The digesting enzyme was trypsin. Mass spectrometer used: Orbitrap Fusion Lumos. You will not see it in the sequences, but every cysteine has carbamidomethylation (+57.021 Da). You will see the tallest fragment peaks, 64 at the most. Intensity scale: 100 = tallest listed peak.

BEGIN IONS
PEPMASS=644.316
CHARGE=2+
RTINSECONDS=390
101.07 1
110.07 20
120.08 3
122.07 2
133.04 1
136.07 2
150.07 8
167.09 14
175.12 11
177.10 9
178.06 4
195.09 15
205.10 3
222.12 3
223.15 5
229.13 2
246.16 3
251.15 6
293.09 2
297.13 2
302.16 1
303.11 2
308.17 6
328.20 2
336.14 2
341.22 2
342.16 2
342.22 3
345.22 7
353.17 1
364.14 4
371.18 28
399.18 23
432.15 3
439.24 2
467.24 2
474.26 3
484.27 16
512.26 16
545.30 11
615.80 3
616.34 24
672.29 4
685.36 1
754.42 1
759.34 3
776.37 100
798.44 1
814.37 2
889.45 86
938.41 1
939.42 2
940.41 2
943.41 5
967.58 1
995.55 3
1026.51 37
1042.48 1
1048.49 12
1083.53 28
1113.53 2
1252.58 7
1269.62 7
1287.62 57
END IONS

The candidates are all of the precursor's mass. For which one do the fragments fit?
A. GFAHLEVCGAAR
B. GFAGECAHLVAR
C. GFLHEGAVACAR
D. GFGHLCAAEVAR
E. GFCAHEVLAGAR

(D)
Looking at matched b and y ions, we get 7 for A, 9 for B, 7 for C, 18 for D and 7 for E.

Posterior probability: 99%
Annotation: 175.12: y1; 246.16: y2; 345.22: y3; 474.26: y4; 545.30: y5; 616.34: y6; 776.37: y7; 889.45: y8; 1026.51: y9; 1083.53: y10; 615.80: y11++; 205.10: b2; 399.18: b4; 512.26: b5; 672.29: b6; 814.37: b8; 943.41: b9; 1042.48: b10; 229.13: y2-NH3; 328.20: y3-NH3; 759.34: y7-NH3; 177.10: a2; 371.18: a4; 484.27: a5; 1287.62: precursor; 167.09: internal GH-CO; 195.09: internal GH; 223.15: internal HL-CO; 251.15: internal HL; 303.11: internal CAA; 308.17: internal GHL; 342.16: internal FGH; 432.15: internal CAAE; 110.07: imm. H; 120.08: imm. F; 133.04: imm. C(cam)